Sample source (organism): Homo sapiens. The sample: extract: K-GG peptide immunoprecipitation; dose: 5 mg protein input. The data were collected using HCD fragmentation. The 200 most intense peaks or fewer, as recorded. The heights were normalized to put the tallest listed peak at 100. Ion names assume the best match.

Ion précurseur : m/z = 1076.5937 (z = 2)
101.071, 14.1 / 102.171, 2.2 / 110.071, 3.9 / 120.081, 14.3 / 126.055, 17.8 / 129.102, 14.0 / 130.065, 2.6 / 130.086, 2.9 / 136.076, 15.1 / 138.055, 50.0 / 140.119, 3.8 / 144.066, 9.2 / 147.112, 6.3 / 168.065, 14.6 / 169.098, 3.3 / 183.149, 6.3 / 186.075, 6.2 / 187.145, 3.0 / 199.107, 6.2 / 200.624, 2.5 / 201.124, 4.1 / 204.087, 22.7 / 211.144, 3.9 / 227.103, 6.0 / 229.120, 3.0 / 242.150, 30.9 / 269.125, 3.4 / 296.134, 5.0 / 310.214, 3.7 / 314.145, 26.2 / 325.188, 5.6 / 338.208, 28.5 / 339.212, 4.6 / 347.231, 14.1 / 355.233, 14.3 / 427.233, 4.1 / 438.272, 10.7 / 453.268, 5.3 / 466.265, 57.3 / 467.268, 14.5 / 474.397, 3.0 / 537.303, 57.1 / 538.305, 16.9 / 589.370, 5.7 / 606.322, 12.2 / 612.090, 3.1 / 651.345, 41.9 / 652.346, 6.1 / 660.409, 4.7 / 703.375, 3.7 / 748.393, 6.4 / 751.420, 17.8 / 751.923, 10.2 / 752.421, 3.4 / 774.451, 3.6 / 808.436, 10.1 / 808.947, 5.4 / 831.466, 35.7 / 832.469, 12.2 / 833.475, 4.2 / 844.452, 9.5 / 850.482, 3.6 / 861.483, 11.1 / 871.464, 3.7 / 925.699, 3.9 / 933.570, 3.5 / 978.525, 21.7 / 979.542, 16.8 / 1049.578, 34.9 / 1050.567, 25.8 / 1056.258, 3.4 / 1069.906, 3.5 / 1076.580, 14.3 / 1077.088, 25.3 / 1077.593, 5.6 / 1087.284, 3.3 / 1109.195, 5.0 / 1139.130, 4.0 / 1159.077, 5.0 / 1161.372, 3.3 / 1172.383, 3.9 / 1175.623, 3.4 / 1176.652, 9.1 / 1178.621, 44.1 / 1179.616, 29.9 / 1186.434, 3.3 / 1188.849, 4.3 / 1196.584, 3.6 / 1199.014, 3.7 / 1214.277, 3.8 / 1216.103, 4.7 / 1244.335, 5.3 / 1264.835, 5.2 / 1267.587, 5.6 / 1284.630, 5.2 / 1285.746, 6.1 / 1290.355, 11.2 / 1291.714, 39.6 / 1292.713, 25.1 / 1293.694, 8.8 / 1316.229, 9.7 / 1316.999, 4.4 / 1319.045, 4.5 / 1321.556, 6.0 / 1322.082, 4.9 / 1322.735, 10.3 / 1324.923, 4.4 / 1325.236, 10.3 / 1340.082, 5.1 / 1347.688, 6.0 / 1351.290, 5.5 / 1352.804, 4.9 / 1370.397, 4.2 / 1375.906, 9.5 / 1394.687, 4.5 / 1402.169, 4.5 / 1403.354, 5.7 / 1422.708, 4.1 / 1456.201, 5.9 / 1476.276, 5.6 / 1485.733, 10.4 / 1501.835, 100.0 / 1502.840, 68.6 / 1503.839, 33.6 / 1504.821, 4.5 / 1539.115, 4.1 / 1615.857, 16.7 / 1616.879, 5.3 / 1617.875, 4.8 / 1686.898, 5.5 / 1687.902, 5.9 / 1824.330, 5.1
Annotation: imm Q (101.071); imm F (120.081); int(PI-CO) (183.149); int(TV) (201.124); int(PI) (211.144); int(LQ) (242.150); a3 (310.214); int(QAN) (314.145); int(NPI) (325.188); b3 (338.208); b3 M+1 (339.212); int(LLQ) (355.233); int(LQAN) (427.233); a4 (438.272); int(PILE) (453.268); b4 (466.265); b4 M+1 (467.268); b5 (537.303); b5 M+1 (538.305); y5 (589.370); b6 (651.345); b6 M+1 (652.346); y6 (660.409); b7 (748.393); y14++ (751.420); y14++ M+1 (751.923); y14++ M+2 (752.421); y7 (774.451); y15++ (808.436); y8 (831.466); y8 M+1 (832.469); y8 M+2 (833.475); b8-NH3 (844.452); b8 (861.483); y9 (978.525); y10 (1049.578); y11 (1178.621); y11 M+1 (1179.616); y12 (1291.714); y12 M+1 (1292.713); y14 (1501.835); y14 M+1 (1502.840); y14 M+2 (1503.839); y15 (1615.857); y16 (1686.898); y16 M+1 (1687.902)
Rank 1: [Gln->pyro-Glu]-QLLQANPILEAFGNAKTVKN
Probability correct: 99%
Runners-up: nothing close
Formula: C97H158N26O29
Calculated mass: 2151.1688 Da
Precursor mass error: +1.9 ppm
Share of listed intensity explained: 60%
Observed mass: 2151.173 Da